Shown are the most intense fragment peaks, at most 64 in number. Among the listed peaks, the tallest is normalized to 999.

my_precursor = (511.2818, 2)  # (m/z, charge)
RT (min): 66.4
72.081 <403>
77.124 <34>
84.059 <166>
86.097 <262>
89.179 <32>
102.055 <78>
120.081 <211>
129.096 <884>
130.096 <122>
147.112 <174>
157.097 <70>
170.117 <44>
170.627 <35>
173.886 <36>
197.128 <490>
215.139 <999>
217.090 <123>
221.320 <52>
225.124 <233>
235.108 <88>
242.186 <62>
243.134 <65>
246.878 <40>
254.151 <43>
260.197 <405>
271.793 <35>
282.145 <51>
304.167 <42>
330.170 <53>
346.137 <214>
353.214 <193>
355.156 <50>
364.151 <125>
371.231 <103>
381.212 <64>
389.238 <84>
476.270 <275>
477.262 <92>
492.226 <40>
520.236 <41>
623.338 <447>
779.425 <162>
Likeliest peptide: EIGVFSELK - 99%
Mods: none; Molecular formula: C47H76N10O15; Monoisotopic mass: 1020.5492 Da; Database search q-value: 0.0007; Residues whose order the peaks leave open: E1-I2, G3-V4
Peak identities: imm(V) at 72.081 | imm(L/I) at 86.097 | a1+ at 102.055 | imm(F) at 120.081 | y1+ at 147.112 | GV internal at 157.097 | a2+ at 215.139 | b2-H2O+ at 225.124 | FS internal at 235.108 | y2-H2O+ at 242.186 | b2+ at 243.134 | y2+ at 260.197 | b3-H2O+ at 282.145 | GVF internal at 304.167 | FSE-H2O internal at 346.137 | FSE internal at 364.151 | y3-H2O+ at 371.231 | b4-H2O+ at 381.212 | y3+ at 389.238 | y4+ at 476.270 | y5+ at 623.338 | y7+ at 779.425

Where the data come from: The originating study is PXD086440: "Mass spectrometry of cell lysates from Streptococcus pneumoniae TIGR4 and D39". Organisms in this study: Streptococcus pneumoniae TIGR4 and Streptococcus pneumoniae D39. Experimental condition: strain: D39; genotype: wild type; material: cell lysate; extract: size-exclusion fractions 4-5, >10 kDa, SDS-PAGE band. The digest was prepared with trypsin. Acquisition was done on Q Exactive HF.